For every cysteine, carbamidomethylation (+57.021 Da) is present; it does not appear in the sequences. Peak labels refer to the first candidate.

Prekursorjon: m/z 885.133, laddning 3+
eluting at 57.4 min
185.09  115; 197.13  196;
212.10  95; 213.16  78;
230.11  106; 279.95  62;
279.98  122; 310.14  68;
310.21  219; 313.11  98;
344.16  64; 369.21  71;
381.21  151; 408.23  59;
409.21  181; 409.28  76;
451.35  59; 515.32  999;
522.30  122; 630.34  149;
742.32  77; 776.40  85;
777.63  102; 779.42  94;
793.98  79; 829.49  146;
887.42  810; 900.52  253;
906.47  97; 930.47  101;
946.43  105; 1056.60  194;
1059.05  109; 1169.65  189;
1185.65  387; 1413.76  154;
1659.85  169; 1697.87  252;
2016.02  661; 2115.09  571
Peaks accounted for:
515.32,y5
630.34,y6 +D
829.49,y8 +AK
900.52,y9 +A
1056.60,y11 +GV
1185.65,y12 +E
1413.76,y14 +DI
2016.02,y21
2115.09,y22 +V
230.11,b2 +QT
212.10,b2-H2O
310.14,b3-NH3
408.23,b4-H2O
409.21,b4-NH3
522.30,b5-NH3
779.42,b8-NH3
185.09,internal PS
197.13,internal PV
213.16,internal VI
310.21,internal PVI
344.16,internal SAQG
369.21,internal PSAI
409.28,internal PVIV
Candidate: QTPVIVASAQGGMDIEGVAAKDPSAIK
Certainty: high
Close rivals: none close
Mods: none; Molecular formula: C114H193N31O39S; Calculated monoisotopic mass: 2652.3793 Da; Matched intensity: 65%; Taxon: Candida albicans; Neutral mass: 2652.377 Da; Residues whose order the peaks leave open: Q1-T2, P3-I5, A7-M13, D14-I15, G17-V18, A20-K21, P23-K27

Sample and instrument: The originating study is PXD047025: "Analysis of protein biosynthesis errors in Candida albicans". The sample comes from Candida albicans. Sample details: strain: T0; genotype: wild type; material: cells; medium: YPD; time: exponential phase (OD 1.0-1.5). Protein cleavage by trypsin. Mass spectrometer used: Q Exactive.